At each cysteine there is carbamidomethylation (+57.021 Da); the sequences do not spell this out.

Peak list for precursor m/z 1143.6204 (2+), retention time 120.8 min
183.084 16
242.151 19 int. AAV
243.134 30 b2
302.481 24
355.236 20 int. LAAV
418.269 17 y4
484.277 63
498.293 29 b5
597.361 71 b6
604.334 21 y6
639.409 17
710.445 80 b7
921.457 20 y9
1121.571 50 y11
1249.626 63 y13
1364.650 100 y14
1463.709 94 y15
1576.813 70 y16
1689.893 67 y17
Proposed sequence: IELAAVLLVDGATVTTDADSLAK, probability 90%
Elemental formula: C100H172N24O36 | Calculated monoisotopic mass: 2285.2366 Da | Bonds covered: 11 of 22 | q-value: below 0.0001 | Source protein: 50S ribosomal protein L21 (rplU, A0ACD4BAA8) | Residues: 34-56 | Measured neutral mass: 2285.226 Da | Order not shown by the fragments: I1-E2, L3-A5, G11-A12, T13-V14, T15-D17, A18-D19, S20-K23

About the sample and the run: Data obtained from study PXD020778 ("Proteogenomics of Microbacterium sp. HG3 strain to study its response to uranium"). Sample: Microbacterium sp. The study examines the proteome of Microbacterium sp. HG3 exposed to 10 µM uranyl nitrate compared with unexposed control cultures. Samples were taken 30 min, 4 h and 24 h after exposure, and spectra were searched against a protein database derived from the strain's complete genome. The peptides result from digestion with trypsin. Acquired on Q Exactive HF.